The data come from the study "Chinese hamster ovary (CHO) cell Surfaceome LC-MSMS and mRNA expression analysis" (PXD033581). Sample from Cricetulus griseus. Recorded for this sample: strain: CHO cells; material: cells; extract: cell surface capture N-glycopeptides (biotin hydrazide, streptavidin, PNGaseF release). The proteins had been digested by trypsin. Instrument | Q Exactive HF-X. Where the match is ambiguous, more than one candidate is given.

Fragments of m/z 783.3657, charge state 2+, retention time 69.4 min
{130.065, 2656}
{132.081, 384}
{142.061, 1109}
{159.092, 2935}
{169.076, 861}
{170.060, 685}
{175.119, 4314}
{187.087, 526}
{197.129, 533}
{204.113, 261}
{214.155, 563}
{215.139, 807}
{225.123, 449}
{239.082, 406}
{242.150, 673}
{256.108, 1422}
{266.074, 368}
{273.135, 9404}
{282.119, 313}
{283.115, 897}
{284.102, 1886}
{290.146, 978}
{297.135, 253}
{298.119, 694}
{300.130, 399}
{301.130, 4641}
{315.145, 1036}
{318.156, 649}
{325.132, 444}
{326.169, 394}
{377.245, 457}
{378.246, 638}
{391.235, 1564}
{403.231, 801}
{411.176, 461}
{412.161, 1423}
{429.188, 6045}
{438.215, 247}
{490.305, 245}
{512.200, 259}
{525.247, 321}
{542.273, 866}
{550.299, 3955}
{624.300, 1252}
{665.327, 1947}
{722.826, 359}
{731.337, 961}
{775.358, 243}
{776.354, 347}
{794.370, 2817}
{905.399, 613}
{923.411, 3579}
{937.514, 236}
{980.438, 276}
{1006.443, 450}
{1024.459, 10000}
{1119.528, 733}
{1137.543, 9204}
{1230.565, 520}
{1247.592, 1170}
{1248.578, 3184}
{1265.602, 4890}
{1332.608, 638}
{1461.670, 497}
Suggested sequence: NWQLTEEDFLN(deam)R
Chance of being right: 99%
Modifications: deamidation on N11 | Chemical formula: C69H100N18O24 | Calculated mass: 1564.7158 Da | Share of listed intensity explained: 80% | Observed mass: 1564.717 Da | Order taken from the database: N1-W2
Interpreted peaks: [(159.092, "imm. W"), (175.119, "y1"), (197.129, "internal LT-H2O"), (214.155, "internal QL-CO"), (215.139, "internal LT"), (242.150, "internal QL"), (273.135, "a2"), (284.102, "b2-NH3"), (290.146, "y2"), (301.130, "b2"), (315.145, "internal WQ"), (403.231, "y3"), (411.176, "b3-H2O"), (412.161, "b3-NH3"), (429.188, "b3"), (525.247, "b4-NH3"), (542.273, "b4"), (550.299, "y4"), (624.300, "y10-H2O^2"), (665.327, "y5"), (776.354, "y6-H2O"), (794.370, "y6"), (905.399, "y7-H2O"), (923.411, "y7"), (1006.443, "y8-H2O"), (1024.459, "y8"), (1119.528, "y9-H2O"), (1137.543, "y9"), (1247.592, "y10-H2O"), (1248.578, "y10-NH3"), (1265.602, "y10")]